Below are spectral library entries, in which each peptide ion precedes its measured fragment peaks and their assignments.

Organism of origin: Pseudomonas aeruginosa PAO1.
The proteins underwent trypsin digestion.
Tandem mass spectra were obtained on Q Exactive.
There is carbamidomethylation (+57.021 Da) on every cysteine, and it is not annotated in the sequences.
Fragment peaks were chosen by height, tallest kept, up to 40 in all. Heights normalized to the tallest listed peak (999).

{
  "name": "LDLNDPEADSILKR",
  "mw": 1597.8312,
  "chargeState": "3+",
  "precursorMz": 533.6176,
  "ms2": [[157.133, 121], [161.908, 89], [171.113, 87], [173.093, 89], [173.129, 118], [175.119, 627, "y1"], [183.113, 409], [185.129, 145], [189.153, 102], [199.107, 131, "int PE-CO"], [201.123, 829, "a2"], [210.206, 102], [227.101, 113, "int PE"], [229.118, 671, "b2"], [298.136, 145], [343.162, 155, "int DLN"], [399.206, 129], [514.792, 999, "y9 2+"], [585.294, 580], [595.324, 142], [616.412, 142, "y5"], [637.290, 468], [660.340, 154], [731.445, 406, "y6"], [750.382, 151], [802.477, 622, "y7"], [931.522, 163, "y8"], [1028.569, 742, "y9"], [1564.040, 186]]
}
Conf.: near certain